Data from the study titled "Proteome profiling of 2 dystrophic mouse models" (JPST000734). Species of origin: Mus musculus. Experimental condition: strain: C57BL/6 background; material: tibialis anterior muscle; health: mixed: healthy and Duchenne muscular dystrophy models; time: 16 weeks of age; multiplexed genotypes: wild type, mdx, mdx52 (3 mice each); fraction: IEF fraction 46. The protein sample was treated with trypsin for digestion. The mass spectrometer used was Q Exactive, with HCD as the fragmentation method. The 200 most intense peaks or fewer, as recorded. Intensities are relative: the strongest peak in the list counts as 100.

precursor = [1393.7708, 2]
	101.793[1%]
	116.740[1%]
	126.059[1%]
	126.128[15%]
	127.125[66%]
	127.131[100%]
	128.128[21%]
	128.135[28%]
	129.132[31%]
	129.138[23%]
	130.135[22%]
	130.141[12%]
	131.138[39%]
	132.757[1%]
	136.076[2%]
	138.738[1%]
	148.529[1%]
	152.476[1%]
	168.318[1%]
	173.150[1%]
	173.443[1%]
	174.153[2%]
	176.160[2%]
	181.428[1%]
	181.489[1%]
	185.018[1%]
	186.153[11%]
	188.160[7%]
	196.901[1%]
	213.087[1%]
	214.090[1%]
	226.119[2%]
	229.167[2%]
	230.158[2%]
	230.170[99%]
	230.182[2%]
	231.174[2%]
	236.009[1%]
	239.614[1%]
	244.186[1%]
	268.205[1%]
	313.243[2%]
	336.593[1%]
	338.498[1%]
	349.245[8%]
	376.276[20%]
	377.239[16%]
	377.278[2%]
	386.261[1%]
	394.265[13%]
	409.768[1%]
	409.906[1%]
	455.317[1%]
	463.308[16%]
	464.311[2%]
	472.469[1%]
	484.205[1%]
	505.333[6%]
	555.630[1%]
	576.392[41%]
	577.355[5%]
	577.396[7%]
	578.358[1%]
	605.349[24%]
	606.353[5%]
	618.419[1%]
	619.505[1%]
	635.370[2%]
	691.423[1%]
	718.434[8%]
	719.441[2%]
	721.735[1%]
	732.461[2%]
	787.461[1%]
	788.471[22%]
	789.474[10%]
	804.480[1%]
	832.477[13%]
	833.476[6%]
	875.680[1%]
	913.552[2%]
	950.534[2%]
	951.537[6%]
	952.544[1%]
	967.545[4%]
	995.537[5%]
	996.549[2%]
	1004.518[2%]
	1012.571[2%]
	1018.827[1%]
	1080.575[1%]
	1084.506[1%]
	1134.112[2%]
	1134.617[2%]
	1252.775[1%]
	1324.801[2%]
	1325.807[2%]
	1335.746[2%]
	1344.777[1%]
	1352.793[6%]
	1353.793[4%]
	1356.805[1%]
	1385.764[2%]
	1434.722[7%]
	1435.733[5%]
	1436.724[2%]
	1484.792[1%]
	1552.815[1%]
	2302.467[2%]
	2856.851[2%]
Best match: [TMT6plex]-FK[Succinyl]LNYK[TMT6plex]PQEEYPDLSK[TMT6plex]
Probability: 90%
Chemical formula: C121[13C]12H203N24[15N]3O37; Backbone bonds with an ion: 13 of 15; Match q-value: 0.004; Protein match: Creatine kinase M-type (Ckm, P07310); Species: Mus musculus
Annotated peaks: y1 376.276, y2 463.308, y3 576.392, y4 691.423, y5 788.471, y6 951.537, y7 1080.575, y10 1434.722, b1 377.239, b2 605.349, b3 718.434, b4 832.477, b5 995.537, b6 1352.793, a1 349.245, a2 577.355, a4 804.480, a5 967.545, a6 1324.801, int. PD 213.087, int. PQ 226.119, int. K[TMT6plex]P 455.317, int. PQEE 484.205, int. NYK[TMT6plex] 635.370, imm(Y) 136.076, intact tag 230.170, reporter 126.128, reporter 127.125, reporter 127.131, reporter 128.128, reporter 128.135, reporter 129.132, reporter 129.138, reporter 130.135, reporter 130.141, reporter 131.138, intact tag 13C 231.174, y1 13C 377.278, y2 13C 464.311, y3 13C 577.396, a2 13C 578.358, b2 13C 606.353, b3 13C 719.441, y5 13C 789.474, b4 13C 833.476, y6 13C 952.544, b5 13C 996.549, a6 13C 1325.807, b6 13C 1353.793, y10 13C 1435.733